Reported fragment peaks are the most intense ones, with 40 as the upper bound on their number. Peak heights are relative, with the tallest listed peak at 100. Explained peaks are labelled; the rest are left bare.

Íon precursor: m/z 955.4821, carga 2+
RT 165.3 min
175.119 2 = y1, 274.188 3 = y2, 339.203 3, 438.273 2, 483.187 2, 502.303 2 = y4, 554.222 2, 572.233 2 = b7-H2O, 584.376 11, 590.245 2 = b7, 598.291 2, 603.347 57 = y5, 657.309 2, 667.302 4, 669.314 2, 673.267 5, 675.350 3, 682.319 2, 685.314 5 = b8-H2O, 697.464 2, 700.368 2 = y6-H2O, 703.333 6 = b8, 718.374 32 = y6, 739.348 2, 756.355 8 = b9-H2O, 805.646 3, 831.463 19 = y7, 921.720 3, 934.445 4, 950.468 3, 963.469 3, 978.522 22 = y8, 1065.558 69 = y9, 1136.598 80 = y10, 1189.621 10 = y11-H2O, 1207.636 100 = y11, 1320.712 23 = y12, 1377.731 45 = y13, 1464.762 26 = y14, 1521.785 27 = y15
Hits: {"ASETGSGLAASFLN(+0.98)TVEVR": "99%"}
Precursor error: +3.5 ppm
Backbone bonds with an ion: 14 of 18
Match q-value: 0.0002
Organism: Toxoplasma gondii
Observed mass: 1908.950 Da

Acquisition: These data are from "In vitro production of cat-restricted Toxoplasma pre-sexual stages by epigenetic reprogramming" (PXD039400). Organisms in this study: Homo sapiens and Toxoplasma gondii RH. Experimental condition: strain: RH AP2XII-1 mAID / AP2XI-2 mAID; material: infected human foreskin fibroblast cells; genotype: AP2XII-1 and AP2XI-2 conditional double knockdown (auxin-inducible degron); treatment: indole-3-acetic acid (AP2 depletion); time: 48 h; medium: DMEM with 10% fetal bovine serum. The protease used was trypsin. Recorded on Q Exactive HF.